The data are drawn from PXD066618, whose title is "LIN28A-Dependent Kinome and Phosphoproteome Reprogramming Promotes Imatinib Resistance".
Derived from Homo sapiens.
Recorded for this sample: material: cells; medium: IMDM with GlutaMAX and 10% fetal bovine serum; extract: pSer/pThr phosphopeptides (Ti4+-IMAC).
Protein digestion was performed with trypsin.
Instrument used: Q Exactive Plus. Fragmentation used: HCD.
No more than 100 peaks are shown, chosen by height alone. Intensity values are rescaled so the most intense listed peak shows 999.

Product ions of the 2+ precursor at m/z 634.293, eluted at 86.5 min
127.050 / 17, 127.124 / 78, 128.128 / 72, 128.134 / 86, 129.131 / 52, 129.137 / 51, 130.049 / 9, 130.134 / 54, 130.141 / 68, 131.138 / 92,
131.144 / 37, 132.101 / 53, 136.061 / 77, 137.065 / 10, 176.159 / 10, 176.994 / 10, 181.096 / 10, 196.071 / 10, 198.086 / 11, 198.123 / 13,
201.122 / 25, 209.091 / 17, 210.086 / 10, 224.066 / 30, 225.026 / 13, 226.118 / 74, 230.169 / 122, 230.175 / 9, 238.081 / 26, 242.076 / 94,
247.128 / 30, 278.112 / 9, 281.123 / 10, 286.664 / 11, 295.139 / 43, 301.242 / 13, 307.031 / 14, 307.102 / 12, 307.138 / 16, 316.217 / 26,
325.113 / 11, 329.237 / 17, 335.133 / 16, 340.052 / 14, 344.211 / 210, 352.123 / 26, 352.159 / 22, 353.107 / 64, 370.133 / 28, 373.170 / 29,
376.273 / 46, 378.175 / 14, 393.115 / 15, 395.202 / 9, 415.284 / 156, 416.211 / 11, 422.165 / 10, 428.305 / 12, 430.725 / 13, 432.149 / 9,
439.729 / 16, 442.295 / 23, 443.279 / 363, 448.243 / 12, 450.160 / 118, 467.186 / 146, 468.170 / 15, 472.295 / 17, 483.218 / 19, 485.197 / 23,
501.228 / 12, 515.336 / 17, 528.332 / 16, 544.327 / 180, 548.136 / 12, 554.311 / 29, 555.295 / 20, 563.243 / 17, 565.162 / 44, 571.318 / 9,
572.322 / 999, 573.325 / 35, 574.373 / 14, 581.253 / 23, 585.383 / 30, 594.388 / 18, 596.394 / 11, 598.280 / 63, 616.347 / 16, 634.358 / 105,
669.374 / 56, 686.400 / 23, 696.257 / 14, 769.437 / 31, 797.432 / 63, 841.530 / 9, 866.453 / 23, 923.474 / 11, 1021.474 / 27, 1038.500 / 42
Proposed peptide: (+229.16)-NVEPQS(+79.97)GDL
ID confidence: 0.99
Formula: C47[13C]4H84N12[15N]O22P | Monoisotopic mass: 1266.5696 Da | Protein: Sorting nexin-29 (SNX29, Q8TEQ0) | Organism: Homo sapiens | Order not shown by the fragments: S6-G7
Assigned peaks: reporter (127.12), reporter (128.13), reporter (128.13), reporter (129.13), reporter (129.14), reporter (130.13), reporter (130.14), reporter (131.14), reporter (131.14), y1 (132.10), int. PQ-28 (198.12), int. S(+79.97)G (225.03), int. PQ (226.12), whole tag (230.17), y2 (247.13), a1 (316.22), int. S(+79.97)GD (340.05), b1 (344.21), y4-98 (373.17), int. PQS(+79.97) (393.12), a2 (415.28), b2 (443.28), y5-98 (501.23), a3 (544.33), b3-18 (554.31), b3-17 (555.30), int. PQS(+79.97)GD (565.16), b3 (572.32), b3 13C (573.33), y6-98 (598.28), b4 (669.37), y6 (696.26), a5 (769.44), b5 (797.43), b6-98 (866.45), b7-98 (923.47), b8-98 (1038.50)